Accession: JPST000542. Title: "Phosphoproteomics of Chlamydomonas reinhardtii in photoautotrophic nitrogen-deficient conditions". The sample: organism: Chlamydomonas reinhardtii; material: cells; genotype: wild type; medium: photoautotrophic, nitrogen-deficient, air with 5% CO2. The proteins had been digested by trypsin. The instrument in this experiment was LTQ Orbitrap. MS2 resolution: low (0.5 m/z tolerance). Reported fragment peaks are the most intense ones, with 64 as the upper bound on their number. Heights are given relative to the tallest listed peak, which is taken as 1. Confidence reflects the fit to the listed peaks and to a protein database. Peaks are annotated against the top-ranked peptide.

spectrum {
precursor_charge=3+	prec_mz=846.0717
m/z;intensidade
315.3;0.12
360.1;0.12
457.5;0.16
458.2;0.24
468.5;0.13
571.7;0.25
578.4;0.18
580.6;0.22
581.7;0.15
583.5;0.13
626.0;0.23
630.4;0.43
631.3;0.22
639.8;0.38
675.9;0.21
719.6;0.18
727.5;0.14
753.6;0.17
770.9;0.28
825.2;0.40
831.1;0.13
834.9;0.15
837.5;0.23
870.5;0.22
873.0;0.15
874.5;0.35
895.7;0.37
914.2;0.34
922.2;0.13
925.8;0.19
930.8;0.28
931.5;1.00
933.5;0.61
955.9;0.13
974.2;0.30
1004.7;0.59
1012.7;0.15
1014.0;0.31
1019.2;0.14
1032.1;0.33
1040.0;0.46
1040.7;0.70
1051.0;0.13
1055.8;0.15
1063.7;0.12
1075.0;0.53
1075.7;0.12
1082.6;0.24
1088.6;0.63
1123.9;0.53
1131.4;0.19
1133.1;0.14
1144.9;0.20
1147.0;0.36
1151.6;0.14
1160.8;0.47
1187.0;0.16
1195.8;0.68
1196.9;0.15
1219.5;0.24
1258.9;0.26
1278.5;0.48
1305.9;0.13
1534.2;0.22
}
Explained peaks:
b22++: 1195.8
y9: 933.5
b18++: 1004.7
b11: 1278.5
b19++: 1040.0
y15++: 825.2
b11++: 639.8
b16++: 895.7
b22-H3PO4++: 1147.0
y16++: 874.5
y18++: 974.2
y17++ or b17++: 930.8
y4: 458.2
b8-H2O: 870.5
y21++: 1144.9
b10: 1131.4
y18-H3PO4++: 925.8
y6-H3PO4: 578.4
y16+++: 583.5
b15++: 831.1
y4-H3PO4: 360.1
Candidates, best first:
* M[Oxidation]TILNSLVDKFPEVGEAFASGS[Phospho]K [65%]
* M[Oxidation]TILNSLVDKFPEVGEAFAS[Phospho]GSK [35%]